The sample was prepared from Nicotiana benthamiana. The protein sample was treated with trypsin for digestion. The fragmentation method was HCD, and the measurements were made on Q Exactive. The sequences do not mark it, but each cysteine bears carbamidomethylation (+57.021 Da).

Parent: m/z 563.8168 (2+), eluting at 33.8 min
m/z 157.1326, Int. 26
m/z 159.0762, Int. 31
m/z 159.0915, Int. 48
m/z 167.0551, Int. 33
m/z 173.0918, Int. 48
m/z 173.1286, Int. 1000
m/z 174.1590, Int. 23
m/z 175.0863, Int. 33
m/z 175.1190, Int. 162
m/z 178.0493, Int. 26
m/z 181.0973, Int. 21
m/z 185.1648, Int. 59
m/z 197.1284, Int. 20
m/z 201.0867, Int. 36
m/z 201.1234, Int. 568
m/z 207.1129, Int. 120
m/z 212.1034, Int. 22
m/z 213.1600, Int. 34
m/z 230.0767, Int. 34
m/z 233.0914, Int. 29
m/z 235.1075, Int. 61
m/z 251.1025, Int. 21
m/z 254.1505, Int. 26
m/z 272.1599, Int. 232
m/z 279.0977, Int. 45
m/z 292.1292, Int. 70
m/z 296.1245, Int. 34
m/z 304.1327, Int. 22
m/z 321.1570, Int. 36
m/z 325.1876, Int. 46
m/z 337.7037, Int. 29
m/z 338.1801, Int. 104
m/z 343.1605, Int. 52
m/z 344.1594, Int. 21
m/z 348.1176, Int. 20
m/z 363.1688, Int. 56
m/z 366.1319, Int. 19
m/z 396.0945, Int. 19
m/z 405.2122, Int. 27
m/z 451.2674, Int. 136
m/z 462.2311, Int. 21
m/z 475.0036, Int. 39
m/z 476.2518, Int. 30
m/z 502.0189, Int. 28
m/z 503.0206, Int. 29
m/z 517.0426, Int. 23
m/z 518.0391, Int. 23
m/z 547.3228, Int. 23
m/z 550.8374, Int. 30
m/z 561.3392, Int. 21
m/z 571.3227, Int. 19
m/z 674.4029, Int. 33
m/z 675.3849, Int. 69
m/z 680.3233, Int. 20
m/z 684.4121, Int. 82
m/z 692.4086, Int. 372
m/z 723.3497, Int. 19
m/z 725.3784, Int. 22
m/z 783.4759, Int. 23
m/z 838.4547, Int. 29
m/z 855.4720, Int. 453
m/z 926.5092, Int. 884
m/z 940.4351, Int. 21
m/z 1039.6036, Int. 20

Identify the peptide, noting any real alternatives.
SLAYQIIYR (99%)

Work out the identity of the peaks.
a2 (173.13) | y1 (175.12) | b2 (201.12) | int. AY-CO (207.11) | int. AY (235.11) | b3-H2O (254.15) | b3 (272.16) | int. YQ (292.13) | y2-NH3 (321.16) | y2 (338.18) | int. AYQ (363.17) | int. YQI (405.21) | y3 (451.27) | int. LAYQ (476.25) | y4-NH3 (547.32) | y5-NH3 (675.38) | y5 (692.41) | y6 (855.47) | y7 (926.51)

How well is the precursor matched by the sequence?
The theoretical value, m/z 563.8164, yields a relative error of +0.7 ppm.

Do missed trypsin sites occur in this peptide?
Zero.

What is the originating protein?
Small ribosomal subunit protein uS7cz/uS7cy (rps7-A, Q3C1M8, Nicotiana sylvestris), residues 37 to 45 (not unique: other genes encoding it, 1).

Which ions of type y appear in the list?
y1, y2, y3, y5, y6 and y7.